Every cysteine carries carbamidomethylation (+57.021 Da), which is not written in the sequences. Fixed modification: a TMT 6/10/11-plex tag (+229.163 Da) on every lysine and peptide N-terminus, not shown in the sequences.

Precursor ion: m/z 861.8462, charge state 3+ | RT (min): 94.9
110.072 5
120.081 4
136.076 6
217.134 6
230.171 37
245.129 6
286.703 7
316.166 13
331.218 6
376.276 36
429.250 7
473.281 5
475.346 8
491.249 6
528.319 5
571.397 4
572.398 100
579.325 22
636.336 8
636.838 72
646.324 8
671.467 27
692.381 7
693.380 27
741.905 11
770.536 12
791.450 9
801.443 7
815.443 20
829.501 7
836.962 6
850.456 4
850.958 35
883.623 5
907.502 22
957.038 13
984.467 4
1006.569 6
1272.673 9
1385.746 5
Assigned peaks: 376.276 y1, 475.346 y2, 572.398 y3, 286.703 y3^2+, 671.467 y4, 770.536 y5, 883.623 y6, 331.218 b1, 491.249 b2, 473.281 b4^2+, 579.325 b6^2+, 1272.673 b7, 636.838 b7^2+, 1385.746 b8, 693.380 b8^2+, 741.905 b9^2+, 815.443 b10^2+, 850.958 b11^2+, 907.502 b12^2+, 957.038 b13^2+, 1006.569 b14^2+, 217.134 int(PF-CO), 245.129 int(PF), 316.166 int(PFA), 429.250 int(LPFA), 528.319 int(PFAIV), 120.081 imm(F), 230.171 tag ion
Shortlist:
1. TCPKPDDLPFAIVVPVK, 99%
Modified residues: only the fixed ones; Elemental formula: C112[13C]12H202N23[15N]3O30S; Calculated monoisotopic mass: 2582.5115 Da; Precursor error: +2.1 ppm; Explained intensity: 88%; Bonds covered: 14 of 16; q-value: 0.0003; From protein: Beta-2-glycoprotein 1 (APOH, A0ABI7X0V5); Protein's organism: Felis catus; Precursor neutral mass: 2582.517 Da

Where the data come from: Sample origin: Felis catus. Sample details: material: serum. The peptides come from proteins digested with trypsin. Mass spectrometer used: Q Exactive.